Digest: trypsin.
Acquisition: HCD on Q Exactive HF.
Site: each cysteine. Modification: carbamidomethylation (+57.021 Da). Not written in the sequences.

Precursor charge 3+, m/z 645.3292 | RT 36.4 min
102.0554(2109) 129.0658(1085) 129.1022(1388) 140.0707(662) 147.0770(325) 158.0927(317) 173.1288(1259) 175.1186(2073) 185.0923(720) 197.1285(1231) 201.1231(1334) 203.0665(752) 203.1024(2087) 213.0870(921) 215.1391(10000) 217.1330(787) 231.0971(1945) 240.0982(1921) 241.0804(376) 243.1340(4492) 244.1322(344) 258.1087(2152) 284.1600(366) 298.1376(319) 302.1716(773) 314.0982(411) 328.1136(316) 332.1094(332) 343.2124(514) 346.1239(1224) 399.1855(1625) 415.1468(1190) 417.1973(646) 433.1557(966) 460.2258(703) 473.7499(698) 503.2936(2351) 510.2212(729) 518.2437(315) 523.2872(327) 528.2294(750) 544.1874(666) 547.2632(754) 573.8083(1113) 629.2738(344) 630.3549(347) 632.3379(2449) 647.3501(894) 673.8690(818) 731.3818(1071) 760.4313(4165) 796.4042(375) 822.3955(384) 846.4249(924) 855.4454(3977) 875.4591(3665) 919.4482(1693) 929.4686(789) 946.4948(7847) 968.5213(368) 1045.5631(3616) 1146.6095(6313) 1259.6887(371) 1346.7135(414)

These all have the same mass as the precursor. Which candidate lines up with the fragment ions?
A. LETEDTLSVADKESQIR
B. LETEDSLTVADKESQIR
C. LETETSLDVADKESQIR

Answer: B, LETEDSLTVADKESQIR. Matched b and y ions by option: 14 for A, 18 for B and 12 for C.

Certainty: almost certain
Labelled peaks: 102.0554 imm(E); 158.0927 y1-NH3; 173.1288 int(SL-CO); 175.1186 y1; 201.1231 int(SL); 203.0665 int(DS); 203.1024 int(ET-CO); 213.0870 int(ET-H2O); 215.1391 a2; 231.0971 int(ET); 243.1340 b2; 284.1600 int(SLT-H2O); 302.1716 int(SLT); 314.0982 int(EDS-H2O); 328.1136 int(TED-H2O); 332.1094 int(EDS); 346.1239 int(TED); 417.1973 int(DSLT); 433.1557 int(TEDS); 473.7499 y8^2; 503.2936 y4; 523.2872 y9^2; 573.8083 y10^2; 630.3549 y11^2; 632.3379 y5; 673.8690 y12^2; 731.3818 y13^2; 760.4313 y6; 846.4249 y15^2; 875.4591 y7; 929.4686 y8-NH3; 946.4948 y8; 1045.5631 y9; 1146.6095 y10; 1259.6887 y11; 1346.7135 y12